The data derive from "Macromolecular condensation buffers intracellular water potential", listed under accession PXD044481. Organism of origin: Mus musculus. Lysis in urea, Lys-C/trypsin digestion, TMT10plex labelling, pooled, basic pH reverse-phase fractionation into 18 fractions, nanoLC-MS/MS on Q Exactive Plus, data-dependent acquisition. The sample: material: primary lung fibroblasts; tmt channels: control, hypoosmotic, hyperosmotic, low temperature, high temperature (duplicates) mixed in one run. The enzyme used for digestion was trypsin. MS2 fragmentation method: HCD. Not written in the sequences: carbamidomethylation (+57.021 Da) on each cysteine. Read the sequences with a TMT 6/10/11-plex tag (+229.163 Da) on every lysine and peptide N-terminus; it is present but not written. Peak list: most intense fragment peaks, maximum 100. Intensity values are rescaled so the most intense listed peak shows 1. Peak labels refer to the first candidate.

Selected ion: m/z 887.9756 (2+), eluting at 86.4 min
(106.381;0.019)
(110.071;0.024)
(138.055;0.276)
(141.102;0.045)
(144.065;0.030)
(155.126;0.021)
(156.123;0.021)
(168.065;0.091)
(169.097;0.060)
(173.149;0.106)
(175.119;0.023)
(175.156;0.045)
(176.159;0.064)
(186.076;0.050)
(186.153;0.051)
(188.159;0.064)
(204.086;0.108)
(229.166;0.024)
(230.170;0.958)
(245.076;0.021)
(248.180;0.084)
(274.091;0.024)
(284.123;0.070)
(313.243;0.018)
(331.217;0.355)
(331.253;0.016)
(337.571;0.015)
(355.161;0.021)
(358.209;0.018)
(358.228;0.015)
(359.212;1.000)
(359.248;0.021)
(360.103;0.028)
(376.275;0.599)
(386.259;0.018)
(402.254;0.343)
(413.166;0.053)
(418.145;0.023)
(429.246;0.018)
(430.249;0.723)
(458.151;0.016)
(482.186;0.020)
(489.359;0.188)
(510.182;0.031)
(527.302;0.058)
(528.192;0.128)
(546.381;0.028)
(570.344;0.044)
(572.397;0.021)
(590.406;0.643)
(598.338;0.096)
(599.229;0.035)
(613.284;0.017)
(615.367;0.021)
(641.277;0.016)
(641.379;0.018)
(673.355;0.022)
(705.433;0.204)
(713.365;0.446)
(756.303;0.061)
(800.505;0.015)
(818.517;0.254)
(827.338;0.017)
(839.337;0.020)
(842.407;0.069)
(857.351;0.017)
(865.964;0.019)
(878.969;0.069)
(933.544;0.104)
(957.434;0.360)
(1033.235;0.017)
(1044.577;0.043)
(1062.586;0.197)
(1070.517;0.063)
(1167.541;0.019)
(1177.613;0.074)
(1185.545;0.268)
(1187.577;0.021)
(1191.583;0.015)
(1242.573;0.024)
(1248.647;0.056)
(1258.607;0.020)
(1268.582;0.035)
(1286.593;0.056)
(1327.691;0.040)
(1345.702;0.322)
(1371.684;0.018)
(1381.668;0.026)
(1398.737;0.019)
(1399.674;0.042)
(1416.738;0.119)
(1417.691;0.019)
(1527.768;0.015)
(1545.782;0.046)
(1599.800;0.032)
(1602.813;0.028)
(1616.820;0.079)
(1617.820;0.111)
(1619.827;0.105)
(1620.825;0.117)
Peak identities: 376.275 y1 +K, 489.359 y2 +L, 590.406 y3 +T, 705.433 y4 +D, 818.517 y5 +I, 933.544 y6 +D, 1062.586 y7 +E, 1177.613 y8 +D, 1248.647 y9 +A, 1345.702 y10 +P, 673.355 y10 2+, 1416.738 y11 +A, 359.212 b1 +E, 430.249 b2 +A, 527.302 b3 +P, 598.338 b4 +A, 713.365 b5 +D, 842.407 b6 +E, 957.434 b7 +D, 1070.517 b8 +I, 1185.545 b9 +D, 1286.593 b10 +T, 1399.674 b11 +L, 359.248 y1-NH3, 572.397 y3-H2O, 800.505 y5-H2O, 1044.577 y7-H2O, 1327.691 y10-H2O, 1398.737 y11-H2O, 1167.541 b9-H2O, 1268.582 b10-H2O, 1381.668 b11-H2O, 331.217 a1, 402.254 a2, 570.344 a4, 1371.684 a11, 878.969 precursor-H2O 2+, 141.102 int(AP-CO), 169.097 int(AP), 245.076 int(DE), 284.123 int(PAD), 355.161 int(APAD), 360.103 int(DED), 413.166 int(PADE), 528.192 int(PADED), 641.277 int(PADEDI), 230.170 cleaved tag
Possible peptides:
1. EAPADEDIDTLK, very strong, 99%
Modified residues: only the fixed ones
Elemental formula: C71[13C]8H129N15[15N]2O28
Theoretical neutral mass: 1773.9402 Da
Share of listed intensity explained: 79%
Bonds covered: 11 of 11
From protein: Ankycorbin (Rai14, Q9EP71)
Position in protein: 525-536
Precursor neutral mass: 1773.937 Da
Order not fixed by the main ion series: none